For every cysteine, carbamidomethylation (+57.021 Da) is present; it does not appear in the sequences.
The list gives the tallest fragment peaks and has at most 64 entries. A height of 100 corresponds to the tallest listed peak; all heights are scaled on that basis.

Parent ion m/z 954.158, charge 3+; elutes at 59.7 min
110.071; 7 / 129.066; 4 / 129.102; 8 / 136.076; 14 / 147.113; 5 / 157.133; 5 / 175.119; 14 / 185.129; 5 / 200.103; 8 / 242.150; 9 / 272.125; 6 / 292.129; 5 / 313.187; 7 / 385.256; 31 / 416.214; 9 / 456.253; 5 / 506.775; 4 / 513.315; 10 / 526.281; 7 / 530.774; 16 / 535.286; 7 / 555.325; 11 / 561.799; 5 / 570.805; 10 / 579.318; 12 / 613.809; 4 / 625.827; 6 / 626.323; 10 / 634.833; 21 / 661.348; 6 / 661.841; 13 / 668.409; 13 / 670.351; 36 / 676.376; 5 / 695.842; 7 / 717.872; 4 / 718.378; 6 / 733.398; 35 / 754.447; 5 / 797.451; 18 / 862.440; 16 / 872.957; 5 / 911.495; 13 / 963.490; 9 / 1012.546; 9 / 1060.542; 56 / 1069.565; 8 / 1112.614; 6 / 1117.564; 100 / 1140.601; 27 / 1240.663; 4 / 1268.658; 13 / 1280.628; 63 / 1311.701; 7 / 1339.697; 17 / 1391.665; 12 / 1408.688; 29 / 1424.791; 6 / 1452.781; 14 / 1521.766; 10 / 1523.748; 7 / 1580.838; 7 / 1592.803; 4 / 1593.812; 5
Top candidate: IGRQ(deam)VLENTGAQALQYGPTEGYQPLR
Probability: 95%
Lower-ranked matches: none in contention
Chemical formula: C125H198N36O41; Bonds covered: 21 of 25; Observed mass: 2859.452 Da; Stretches of unproven order: I1-Q4, P24-L25
Marked peaks: 129.07 [internal GA], 136.08 [immonium Y], 157.13 [internal AL-CO], 175.12 [y1], 185.13 [internal AL], 200.10 [internal AQ], 242.15 [internal LQ], 292.13 [internal QY], 313.19 [internal QAL], 385.26 [y3], 456.25 [b4], 506.78 [b9^2], 513.32 [y4], 526.28 [b10-H2O^2], 530.77 [y9^2], 535.29 [b10^2], 555.33 [b5], 561.80 [b11-H2O^2], 570.81 [b11^2], 625.83 [b12-H2O^2], 626.32 [b12-NH3^2], 634.83 [b12^2], 661.35 [b13-H2O^2], 661.84 [b13-NH3^2], 668.41 [b6], 670.35 [b13^2], 676.38 [y5], 695.84 [y12-H2O^2], 718.38 [b14-NH3^2], 733.40 [y6], 797.45 [b7], 862.44 [y7], 911.50 [b8], 963.49 [y8], 1012.55 [b9], 1060.54 [y9], 1069.57 [b10], 1117.56 [y10], 1140.60 [b11], 1240.66 [a12], 1268.66 [b12], 1280.63 [y11], 1311.70 [a13], 1339.70 [b13], 1391.67 [y12-NH3], 1408.69 [y12], 1424.79 [a14], 1452.78 [b14], 1521.77 [y13], 1580.84 [b15], 1592.80 [y14], 1593.81 [y14+i]

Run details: Protease for the digest: trypsin. Instrument = Orbitrap Exploris 480; fragmentation = HCD.